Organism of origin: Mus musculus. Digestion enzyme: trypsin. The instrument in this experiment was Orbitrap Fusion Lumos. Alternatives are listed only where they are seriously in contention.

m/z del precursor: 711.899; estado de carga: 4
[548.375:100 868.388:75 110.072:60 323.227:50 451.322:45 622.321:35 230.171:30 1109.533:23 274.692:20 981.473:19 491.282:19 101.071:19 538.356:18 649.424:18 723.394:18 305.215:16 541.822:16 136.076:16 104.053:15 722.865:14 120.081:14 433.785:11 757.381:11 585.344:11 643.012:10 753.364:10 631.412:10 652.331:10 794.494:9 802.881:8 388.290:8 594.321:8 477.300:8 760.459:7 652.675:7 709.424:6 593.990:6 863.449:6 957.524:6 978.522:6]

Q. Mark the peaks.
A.
y1 +K[TMTpro]: 451.322
y2 +P: 548.375
y2(2+): 274.692
y3 +T: 649.424
b2 +[TMTpro]-GE: 491.282
b3 +M: 622.321
b4 +M: 753.364
b5 +D: 868.388
b6 +L: 981.473
b7 +Q: 1109.533
y3-H2O: 631.412
a3: 594.321
Q immonium: 101.071
M immonium: 104.053
H immonium: 110.072
F immonium: 120.081
tag ion: 305.215

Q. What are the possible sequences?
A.
1. [TMTpro]-GEMMDLQHGSLFLK[TMTpro]TPK[TMTpro] (prob. 90%)

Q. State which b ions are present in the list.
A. b2, b3, b4, b5, b6 and b7.

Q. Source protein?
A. L-lactate dehydrogenase A chain (Ldha, P06151), residues 60 to 76.

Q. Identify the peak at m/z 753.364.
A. The identity of the m/z 753.364 peak is b4: the first 4 residues (GEMM), charge 1+.

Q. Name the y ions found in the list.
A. y1, y2 and y3.